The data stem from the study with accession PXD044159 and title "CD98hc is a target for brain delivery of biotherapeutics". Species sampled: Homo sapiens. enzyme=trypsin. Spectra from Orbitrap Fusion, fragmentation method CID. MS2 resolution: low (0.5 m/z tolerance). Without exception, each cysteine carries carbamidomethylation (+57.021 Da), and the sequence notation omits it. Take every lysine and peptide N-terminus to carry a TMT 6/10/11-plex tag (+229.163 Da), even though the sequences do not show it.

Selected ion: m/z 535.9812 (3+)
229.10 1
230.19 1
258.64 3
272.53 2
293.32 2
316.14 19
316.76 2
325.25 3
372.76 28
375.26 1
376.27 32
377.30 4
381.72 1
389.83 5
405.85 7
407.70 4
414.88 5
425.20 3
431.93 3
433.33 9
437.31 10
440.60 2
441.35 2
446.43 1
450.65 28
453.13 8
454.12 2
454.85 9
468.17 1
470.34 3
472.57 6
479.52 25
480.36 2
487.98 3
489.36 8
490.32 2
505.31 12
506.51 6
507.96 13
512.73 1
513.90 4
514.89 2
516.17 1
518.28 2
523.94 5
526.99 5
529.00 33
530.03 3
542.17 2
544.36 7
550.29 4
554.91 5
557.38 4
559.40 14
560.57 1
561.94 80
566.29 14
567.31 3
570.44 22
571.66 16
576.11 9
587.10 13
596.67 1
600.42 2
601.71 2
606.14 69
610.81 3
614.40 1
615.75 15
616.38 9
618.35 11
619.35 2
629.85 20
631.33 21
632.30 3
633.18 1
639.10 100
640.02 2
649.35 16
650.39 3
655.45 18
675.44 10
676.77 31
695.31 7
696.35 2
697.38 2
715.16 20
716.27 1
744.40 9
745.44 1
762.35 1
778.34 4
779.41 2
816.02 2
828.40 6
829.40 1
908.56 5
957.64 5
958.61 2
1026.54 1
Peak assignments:
376.27	y1
377.30	y1 M+1
414.88	b6^2
437.31	y5-H2O^2
479.52	b7^2
489.36	y2
490.32	y2 M+1
559.40	b8^2
615.75	b9^2
631.33	y3-H2O
649.35	y3
650.39	y3 M+1
778.34	y4
779.41	y4 M+1
828.40	b6
829.40	b6 M+1
957.64	b7
958.61	b7 M+1
Top hit: ALEATIECIK
Posterior probability: 0.90
Other contenders: none
Modified residues: only the fixed ones
Elemental formula: C65[13C]8H126N14[15N]2O21S
Calculated monoisotopic mass: 1604.9213 Da
Mass error: +0.3 ppm
Explained intensity: 18%
Bonds covered: 4 of 9
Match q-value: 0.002
Source protein: Talin-2 (TLN2, Q9Y4G6)
Precursor neutral mass: 1604.922 Da